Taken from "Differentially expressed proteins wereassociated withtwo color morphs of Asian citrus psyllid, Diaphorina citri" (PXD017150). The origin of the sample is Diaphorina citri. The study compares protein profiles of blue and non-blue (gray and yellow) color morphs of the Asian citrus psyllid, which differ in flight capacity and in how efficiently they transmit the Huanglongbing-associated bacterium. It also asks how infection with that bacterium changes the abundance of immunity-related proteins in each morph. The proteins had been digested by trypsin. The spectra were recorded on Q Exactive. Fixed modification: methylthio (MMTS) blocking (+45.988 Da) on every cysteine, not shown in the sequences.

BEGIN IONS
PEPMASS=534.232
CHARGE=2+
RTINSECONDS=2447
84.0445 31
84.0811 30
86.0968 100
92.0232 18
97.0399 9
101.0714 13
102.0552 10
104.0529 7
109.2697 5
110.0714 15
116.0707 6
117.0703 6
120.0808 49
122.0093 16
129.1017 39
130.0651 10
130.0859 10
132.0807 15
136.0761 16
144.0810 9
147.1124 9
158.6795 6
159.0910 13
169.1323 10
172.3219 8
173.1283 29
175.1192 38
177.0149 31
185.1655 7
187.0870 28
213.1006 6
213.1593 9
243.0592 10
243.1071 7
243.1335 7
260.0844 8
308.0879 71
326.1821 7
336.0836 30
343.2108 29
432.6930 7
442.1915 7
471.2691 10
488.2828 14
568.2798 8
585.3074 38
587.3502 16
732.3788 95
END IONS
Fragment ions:
ion	m/z
y1 +R	175.1192
y3 +PA	343.2108
y4 +Q	471.2691
y5 +N	585.3074
y6 +F	732.3788
b2 +CW	336.0836
y3-17	326.1821
y5-17	568.2798
a1	122.0093
a2	308.0879
int. NQ	243.1071
Q-17 immonium	84.0445
Q immonium	101.0714
F immonium	120.0808
W immonium	159.0910
Plausible peptides:
#1 CWFNQPAR 99%
Elemental formula: C47H66N14O11S2
Calculated mass: 1066.4477 Da
Matched intensity: 47%
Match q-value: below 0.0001
Species: Diaphorina citri
Neutral mass: 1066.449 Da
Residues the ladder does not order: C1-W2, P6-A7